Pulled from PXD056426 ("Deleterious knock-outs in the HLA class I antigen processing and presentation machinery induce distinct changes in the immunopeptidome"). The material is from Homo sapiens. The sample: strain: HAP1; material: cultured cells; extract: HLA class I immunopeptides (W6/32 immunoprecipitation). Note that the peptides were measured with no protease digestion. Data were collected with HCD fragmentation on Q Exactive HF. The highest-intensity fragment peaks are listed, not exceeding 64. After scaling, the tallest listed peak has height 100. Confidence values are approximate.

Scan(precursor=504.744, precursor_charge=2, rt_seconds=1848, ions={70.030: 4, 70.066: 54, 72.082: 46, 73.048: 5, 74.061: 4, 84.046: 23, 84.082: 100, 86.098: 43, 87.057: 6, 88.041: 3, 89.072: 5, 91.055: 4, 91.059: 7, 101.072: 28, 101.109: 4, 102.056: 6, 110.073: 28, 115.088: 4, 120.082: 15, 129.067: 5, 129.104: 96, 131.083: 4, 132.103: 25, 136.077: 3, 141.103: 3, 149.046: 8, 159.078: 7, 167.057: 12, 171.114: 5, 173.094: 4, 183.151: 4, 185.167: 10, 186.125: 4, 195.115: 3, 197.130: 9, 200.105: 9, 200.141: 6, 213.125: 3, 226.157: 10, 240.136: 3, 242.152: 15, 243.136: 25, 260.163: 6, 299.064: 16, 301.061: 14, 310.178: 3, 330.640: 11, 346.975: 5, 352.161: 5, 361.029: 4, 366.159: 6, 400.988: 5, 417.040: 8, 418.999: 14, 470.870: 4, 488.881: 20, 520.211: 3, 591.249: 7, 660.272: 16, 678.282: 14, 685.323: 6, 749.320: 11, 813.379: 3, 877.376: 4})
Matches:
1. KM(ox)DEASAQL | very high, 99%
Mods: oxidation on M2; Elemental formula: C40H69N11O17S; Explained intensity: 42%; Bonds covered: 5 of 8
Marked peaks: {"132.103": "y1", "260.163": "y2", "520.211": "b4", "591.249": "b5", "678.282": "b6", "749.320": "b7", "877.376": "b8", "242.152": "y2-H2O", "243.136": "y2-NH3", "660.272": "b6-H2O", "330.640": "b6-H2O^2", "685.323": "b7-CH4SO", "366.159": "b7-H2O^2", "813.379": "b8-CH4SO", "101.109": "a1", "84.046": "immonium E-H2O", "84.082": "immonium K-NH3", "86.098": "immonium L/I", "88.041": "immonium D", "101.072": "immonium Q", "102.056": "immonium E"}